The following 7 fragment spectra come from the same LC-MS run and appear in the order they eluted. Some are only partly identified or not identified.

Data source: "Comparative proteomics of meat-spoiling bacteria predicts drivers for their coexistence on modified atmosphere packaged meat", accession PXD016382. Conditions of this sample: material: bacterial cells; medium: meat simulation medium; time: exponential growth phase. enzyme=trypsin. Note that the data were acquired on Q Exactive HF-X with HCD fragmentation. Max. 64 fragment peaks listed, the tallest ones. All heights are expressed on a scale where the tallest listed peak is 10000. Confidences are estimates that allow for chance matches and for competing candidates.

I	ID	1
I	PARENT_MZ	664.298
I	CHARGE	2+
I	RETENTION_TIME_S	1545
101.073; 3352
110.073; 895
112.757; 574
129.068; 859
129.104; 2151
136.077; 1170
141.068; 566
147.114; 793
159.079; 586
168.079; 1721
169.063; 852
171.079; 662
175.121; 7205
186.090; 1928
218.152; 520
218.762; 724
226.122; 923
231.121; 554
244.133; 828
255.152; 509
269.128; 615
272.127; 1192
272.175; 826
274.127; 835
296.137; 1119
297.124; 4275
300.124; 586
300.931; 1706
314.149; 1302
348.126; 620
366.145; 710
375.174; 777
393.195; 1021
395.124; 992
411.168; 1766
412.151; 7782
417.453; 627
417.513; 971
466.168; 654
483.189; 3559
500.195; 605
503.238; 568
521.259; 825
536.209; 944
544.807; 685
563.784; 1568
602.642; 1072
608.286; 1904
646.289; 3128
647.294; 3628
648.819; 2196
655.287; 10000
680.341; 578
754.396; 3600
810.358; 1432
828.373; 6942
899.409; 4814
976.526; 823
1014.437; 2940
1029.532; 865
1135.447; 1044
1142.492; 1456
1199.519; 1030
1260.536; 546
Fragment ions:
a1 101.073
immonium Y 136.077
b2-H2O 168.079
b2-NH3 169.063
y1 175.121
b2 186.090
b3-H2O 296.137
b3-NH3 297.124
b3 314.149
y2 393.195
b4-H2O 411.168
b4-NH3 412.151
b5-NH3 483.189
y3-H2O 503.238
y3 521.259
y4 608.286
y5-H2O 647.294
p-H2O(2+) 655.287
y6-H2O 810.358
y6 828.373
y7 899.409
y8 1014.437
b10-H2O 1135.447
y9 1142.492
y10 1199.519
What it could be:
1. QGQDAYGSQW[Dioxidation]R - 90%
Cleavages seen: 9 of 10
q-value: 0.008
Protein's organism: Leuconostoc gelidum

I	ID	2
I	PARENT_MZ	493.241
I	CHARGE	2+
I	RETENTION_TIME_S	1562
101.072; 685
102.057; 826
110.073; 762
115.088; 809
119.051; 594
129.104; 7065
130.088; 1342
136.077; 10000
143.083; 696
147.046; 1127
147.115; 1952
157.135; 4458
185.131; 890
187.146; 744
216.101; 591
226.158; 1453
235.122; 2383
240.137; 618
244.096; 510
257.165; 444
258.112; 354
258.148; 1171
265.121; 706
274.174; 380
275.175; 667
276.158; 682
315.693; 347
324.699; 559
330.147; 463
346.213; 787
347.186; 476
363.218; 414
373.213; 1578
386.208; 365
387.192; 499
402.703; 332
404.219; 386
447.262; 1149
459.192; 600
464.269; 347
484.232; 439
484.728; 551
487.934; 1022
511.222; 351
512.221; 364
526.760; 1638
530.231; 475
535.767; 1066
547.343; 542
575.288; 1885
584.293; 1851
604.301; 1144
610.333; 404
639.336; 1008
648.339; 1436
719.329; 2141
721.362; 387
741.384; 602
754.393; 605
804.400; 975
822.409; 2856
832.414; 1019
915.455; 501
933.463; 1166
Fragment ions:
immonium Q 101.072
immonium E 102.057
y1-H2O 129.104
y1-NH3 130.088
immonium Y 136.077
y1 147.115
y2-H2O 257.165
y2-NH3 258.148
a2 265.121
y2 275.175
y3 346.213
y6(2+) 347.186
y7-H2O(2+) 402.703
y4 447.262
p-H2O(2+) 484.232
p-NH3(2+) 484.728
y5 610.333
y7-H2O 804.400
y7 822.409
What it could be:
1. YET[Dehydrated]YTAQK - 75%
2. YE[Dehydrated]TYTAQK - 15%
Protein's organism: Leuconostoc gelidum

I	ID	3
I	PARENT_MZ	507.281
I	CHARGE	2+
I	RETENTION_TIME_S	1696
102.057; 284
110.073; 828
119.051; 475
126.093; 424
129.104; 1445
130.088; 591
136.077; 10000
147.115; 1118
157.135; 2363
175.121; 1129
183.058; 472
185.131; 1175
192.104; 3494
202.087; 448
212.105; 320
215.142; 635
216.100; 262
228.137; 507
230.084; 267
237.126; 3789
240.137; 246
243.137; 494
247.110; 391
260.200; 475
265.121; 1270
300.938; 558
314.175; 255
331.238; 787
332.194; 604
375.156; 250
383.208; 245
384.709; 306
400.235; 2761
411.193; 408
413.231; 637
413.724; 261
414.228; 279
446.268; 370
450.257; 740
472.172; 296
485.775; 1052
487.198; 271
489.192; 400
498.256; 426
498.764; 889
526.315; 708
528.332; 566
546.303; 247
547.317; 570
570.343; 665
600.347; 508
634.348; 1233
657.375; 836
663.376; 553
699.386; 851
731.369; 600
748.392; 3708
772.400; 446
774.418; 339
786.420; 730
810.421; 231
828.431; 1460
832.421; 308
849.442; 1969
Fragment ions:
immonium E 102.057
y1 175.121
b2 228.137
y3-NH3 383.208
y6-H2O(2+) 384.709
y3 400.235
y7(2+) 450.257
p-NH3(2+) 498.764
y4 528.332
y5 657.375
y6 786.420
What it could be:
1. [Carbamyl]-ALEEKPQR - 40%

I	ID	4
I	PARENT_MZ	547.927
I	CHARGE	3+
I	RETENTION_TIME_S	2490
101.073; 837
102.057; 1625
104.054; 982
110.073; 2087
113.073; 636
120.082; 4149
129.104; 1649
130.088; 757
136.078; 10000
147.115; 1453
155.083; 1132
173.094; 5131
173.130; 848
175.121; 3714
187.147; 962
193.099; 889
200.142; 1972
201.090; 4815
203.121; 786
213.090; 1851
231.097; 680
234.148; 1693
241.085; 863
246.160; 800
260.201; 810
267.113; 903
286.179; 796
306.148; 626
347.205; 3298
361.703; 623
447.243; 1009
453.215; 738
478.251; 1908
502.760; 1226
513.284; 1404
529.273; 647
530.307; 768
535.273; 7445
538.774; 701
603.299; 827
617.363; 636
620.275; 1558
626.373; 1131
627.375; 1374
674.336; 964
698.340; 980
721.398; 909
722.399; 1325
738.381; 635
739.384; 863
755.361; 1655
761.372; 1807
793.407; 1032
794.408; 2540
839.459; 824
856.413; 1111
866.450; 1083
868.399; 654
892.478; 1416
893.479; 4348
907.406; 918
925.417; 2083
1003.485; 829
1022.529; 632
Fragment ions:
a1 102.057
immonium M 104.054
immonium H 110.073
immonium F 120.082
immonium Y 136.078
int TA-H2O 155.083
int TA 173.094
y1 175.121
b2-H2O 241.085
y2 246.160
int EH 267.113
int FTG 306.148
y3 347.205
y4 478.251
y5 535.273
b5-H2O 620.275
y6 698.340
y7 755.361
y8 856.413
b7-H2O 868.399
b8-H2O 925.417
y9 1003.485
What it could be:
1. EEIEHFTGYGMTAR selected as M+1 - 99%
Cleavages seen: 9 of 13
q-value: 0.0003
Protein's organism: Leuconostoc gasicomitatum

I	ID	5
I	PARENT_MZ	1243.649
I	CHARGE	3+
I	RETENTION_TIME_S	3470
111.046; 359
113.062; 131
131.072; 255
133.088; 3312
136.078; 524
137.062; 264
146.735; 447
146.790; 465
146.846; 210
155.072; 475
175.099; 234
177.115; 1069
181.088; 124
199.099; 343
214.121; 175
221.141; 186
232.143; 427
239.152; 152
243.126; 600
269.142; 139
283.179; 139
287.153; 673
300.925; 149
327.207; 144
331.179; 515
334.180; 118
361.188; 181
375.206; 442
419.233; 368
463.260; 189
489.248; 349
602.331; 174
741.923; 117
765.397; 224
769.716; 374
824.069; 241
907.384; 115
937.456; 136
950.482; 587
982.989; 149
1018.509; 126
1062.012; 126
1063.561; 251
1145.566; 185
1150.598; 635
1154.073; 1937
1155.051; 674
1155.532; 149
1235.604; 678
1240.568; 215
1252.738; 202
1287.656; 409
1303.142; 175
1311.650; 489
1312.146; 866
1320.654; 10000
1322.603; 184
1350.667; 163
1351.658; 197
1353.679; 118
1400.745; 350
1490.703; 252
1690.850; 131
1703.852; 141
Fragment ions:
immonium Y 136.078
b3 334.180
b9 937.456
b12 1240.568
b24-NH3(2+) 1303.142
b24(2+) 1311.650
b24(2+)+i 1312.146
b14 1490.703
b16 1690.850
What it could be:
1. GIYPSSANFSTDLHSLGQYIQEGRRDLFETVVK selected as M+1 - 60%

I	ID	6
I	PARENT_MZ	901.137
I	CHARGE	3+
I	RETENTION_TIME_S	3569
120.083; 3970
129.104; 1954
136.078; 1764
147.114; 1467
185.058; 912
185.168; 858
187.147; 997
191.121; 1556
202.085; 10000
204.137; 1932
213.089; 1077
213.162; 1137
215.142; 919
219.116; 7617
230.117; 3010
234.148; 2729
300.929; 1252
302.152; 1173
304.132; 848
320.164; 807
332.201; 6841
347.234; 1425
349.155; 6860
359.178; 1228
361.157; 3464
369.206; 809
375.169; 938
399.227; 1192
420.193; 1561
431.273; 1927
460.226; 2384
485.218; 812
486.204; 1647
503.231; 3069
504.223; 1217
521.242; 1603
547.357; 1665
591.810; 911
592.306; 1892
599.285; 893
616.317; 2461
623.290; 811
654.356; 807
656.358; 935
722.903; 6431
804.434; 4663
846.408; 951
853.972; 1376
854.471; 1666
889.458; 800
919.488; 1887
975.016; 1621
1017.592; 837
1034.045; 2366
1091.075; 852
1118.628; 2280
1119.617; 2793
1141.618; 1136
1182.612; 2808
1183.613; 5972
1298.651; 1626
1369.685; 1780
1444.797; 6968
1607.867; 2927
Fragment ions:
immonium F 120.083
y1-H2O 129.104
immonium Y 136.078
y1 147.114
b2-NH3 185.058
int TI-CO 187.147
int FA-CO 191.121
b2 202.085
int TI 215.142
int FA 219.116
int TQ 230.117
y2 234.148
int FAT-H2O 302.152
int FAT 320.164
y3 347.234
b3 349.155
int QMV 359.178
int TQM 361.157
b4 420.193
int TQMV 460.226
b5-H2O 503.231
b5 521.242
y5 547.357
b6-H2O 616.317
y13(2+) 722.903
y14(2+) 804.434
b8-NH3 846.408
y15(2+) 853.972
y15(2+)+i 854.471
y16(2+) 919.488
y17-NH3(2+) 975.016
y9 1017.592
y18(2+) 1034.045
y10 1118.628
y13 1444.797
y14 1607.867
What it could be:
1. SNFATITQMVYPTQTSHFVSLISK selected as M+1 - 60%
2. SNFATITQ[Deamidated]MVYPTQTSHFVSLISK - 40%

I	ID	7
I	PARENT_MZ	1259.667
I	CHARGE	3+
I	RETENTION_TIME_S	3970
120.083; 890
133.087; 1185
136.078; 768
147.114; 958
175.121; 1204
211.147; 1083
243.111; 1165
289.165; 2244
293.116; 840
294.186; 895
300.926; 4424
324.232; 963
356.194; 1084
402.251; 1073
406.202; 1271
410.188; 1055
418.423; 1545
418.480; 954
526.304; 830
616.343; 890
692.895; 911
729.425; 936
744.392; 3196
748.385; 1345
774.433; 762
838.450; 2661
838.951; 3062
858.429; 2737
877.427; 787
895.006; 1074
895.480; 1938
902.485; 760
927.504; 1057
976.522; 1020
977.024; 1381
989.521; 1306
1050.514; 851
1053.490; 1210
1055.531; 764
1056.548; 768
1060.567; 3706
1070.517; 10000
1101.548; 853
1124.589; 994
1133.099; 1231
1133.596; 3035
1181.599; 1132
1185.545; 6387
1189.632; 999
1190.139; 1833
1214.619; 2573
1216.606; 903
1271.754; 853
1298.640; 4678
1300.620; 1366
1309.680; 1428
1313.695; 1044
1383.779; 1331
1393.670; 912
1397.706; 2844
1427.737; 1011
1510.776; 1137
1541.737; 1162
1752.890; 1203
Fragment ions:
immonium Y 136.078
y1 175.121
int PI 211.147
int NQ 243.111
y2 289.165
int YE 293.116
int PIL 324.232
int NQL 356.194
y3 402.251
int LYE 406.202
b5 410.188
int PILYE 616.343
int PILYEL 729.425
y6 744.392
b9 748.385
b18(2+) 838.450
b18(2+)+i 838.951
y7 858.429
b19(2+) 895.006
b20(2+) 976.522
b20(2+)+i 977.024
b12 989.521
y9-NH3 1053.490
b13 1060.567
y9 1070.517
b23-NH3(2+) 1124.589
b23(2+) 1133.099
b23(2+)+i 1133.596
y10 1185.545
b24(2+) 1189.632
b24(2+)+i 1190.139
y11 1298.640
y22(2+) 1309.680
b16 1383.779
y12 1397.706
y13 1510.776
y15 1752.890
What it could be:
1. AGSGHPGIALGAAPILYELYANQLVIDPDNPNMINR selected as M+2 - 99%
Cleavages seen: 20 of 35
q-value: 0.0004